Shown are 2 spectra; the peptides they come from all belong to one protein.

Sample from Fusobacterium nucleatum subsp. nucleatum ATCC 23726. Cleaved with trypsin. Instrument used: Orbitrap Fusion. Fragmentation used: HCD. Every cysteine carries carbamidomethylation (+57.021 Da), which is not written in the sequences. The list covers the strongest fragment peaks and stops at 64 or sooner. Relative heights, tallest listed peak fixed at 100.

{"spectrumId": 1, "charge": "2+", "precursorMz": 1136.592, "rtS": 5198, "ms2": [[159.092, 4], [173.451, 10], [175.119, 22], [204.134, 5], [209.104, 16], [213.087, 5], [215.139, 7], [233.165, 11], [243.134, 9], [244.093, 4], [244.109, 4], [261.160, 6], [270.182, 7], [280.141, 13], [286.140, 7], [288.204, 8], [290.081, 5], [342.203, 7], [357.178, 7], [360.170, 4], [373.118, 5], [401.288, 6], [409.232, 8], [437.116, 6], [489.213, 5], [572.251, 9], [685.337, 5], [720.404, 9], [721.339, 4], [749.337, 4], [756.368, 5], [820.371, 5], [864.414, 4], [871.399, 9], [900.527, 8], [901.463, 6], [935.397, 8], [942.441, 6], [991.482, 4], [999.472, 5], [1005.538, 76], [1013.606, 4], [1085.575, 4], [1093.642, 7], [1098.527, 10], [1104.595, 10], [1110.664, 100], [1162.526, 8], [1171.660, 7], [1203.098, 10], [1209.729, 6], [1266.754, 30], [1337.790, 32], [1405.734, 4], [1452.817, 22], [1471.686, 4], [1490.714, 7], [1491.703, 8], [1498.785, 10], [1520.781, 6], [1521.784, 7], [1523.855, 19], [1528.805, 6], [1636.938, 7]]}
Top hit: KACEM[+15.9949]LADAGVPLGNQTVLLR
Confidence: 99%
Identified fragments: 1110.664 is y10; 1337.790 is y13; 1266.754 is y12; 1452.817 is y14; 175.119 is y1; 1523.855 is y15; 1098.527 is b11-CH4SO; 1104.595 is p-CH4SO(2+); 572.251 is b5-CH4SO; 871.399 is b8-CH4SO; 900.527 is y8; 288.204 is y2; 1162.526 is b11; 935.397 is b8; 1636.938 is y16; 1093.642 is y10-NH3; 942.441 is b9-CH4SO; 1209.729 is y11; 437.116 is internal-CEM[+15.9949]; 401.288 is y3; 820.371 is b7; 290.081 is internal-CE; 756.368 is b7-CH4SO; 685.337 is b6-CH4SO; 489.213 is b4; 721.339 is a6; 360.170 is b3; 1013.606 is y9; 244.093 is internal-DAG; 749.337 is b6

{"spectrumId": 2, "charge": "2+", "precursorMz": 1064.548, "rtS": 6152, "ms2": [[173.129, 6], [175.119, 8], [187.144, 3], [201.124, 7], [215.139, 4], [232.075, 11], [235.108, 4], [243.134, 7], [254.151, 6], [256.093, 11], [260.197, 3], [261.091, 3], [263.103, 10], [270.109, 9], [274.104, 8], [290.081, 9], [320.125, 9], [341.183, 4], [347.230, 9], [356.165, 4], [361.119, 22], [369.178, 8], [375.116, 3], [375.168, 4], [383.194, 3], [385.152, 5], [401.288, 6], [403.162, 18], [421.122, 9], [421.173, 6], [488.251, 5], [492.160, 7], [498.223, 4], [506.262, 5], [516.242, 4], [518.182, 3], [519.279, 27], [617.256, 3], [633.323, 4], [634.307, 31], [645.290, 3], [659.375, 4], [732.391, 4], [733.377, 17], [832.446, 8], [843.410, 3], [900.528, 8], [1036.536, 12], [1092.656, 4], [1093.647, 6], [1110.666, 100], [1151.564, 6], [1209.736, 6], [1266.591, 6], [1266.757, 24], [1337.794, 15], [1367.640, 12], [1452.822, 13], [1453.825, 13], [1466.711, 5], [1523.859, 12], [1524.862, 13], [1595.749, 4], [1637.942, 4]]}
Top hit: ACEMLADAGVPLGNQTVLLR
Confidence: 99%
Identified fragments: 1110.666 is y10; 1266.757 is y12; 361.119 is b3; 1337.794 is y13; 1453.825 is y14 13C; 1524.862 is y15 13C; 1452.822 is y14; 1523.859 is y15; 232.075 is b2; 421.122 is internal-CEM; 175.119 is y1; 900.528 is y8; 492.160 is b4; 254.151 is internal-GVP; 1209.736 is y11; 1093.647 is y10-NH3; 401.288 is y3; 1092.656 is y10-H2O

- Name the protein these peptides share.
  L-lysine 2,3-aminomutase (kamA, Q8RHX4).

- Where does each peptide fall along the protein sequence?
  KACEMLADAGVPLGNQTVLLR (245-265), ACEMLADAGVPLGNQTVLLR (246-265).

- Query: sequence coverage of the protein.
  5% of the sequence (21 out of 425 residues).